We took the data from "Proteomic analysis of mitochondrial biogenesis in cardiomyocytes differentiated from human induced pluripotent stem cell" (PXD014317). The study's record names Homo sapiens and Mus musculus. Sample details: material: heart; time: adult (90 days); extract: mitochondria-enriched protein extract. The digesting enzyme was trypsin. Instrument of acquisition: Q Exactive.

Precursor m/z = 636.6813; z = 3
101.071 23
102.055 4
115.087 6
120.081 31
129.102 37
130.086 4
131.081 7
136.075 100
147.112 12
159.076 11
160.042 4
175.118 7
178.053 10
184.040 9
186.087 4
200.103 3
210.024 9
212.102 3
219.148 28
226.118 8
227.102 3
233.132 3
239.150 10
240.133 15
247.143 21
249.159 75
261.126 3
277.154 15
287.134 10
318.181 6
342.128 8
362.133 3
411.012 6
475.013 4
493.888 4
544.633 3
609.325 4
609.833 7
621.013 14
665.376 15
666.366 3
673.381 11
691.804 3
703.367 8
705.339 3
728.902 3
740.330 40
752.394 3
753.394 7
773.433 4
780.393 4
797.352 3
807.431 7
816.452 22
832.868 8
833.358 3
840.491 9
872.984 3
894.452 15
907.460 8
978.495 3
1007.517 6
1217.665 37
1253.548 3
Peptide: YLSAQKPLLNDSQFRK
Estimated probability: 99%
Runners-up: none
Formula: C86H138N24O25
Intensity explained: 60%
Bonds covered: 9 of 15
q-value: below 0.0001
Source protein: Carnitine O-palmitoyltransferase 2, mitochondrial (Cpt2, P52825)
Residues: 64-79
Protein's organism: Mus musculus
Order taken from the database: S3-Q5, P7-L8, S12-R15
Explained peaks: 101.071 [imm(Q)]; 120.081 [imm(F)]; 129.102 [y1-H2O]; 130.086 [y1-NH3]; 131.081 [internal SA-CO]; 136.075 [imm(Y)]; 147.112 [y1]; 159.076 [internal SA]; 200.103 [internal AQ]; 249.159 [a2]; 277.154 [b2]; 287.134 [internal SAQ]; 544.633 [y14+++]; 609.325 [y10++]; 665.376 [y5]; 673.381 [y11++]; 728.902 [y12-NH3++]; 780.393 [y6]; 807.431 [y14-H2O++]; 816.452 [y14++]; 872.984 [y15++]; 894.452 [y7]; 1007.517 [y8]; 1217.665 [y10]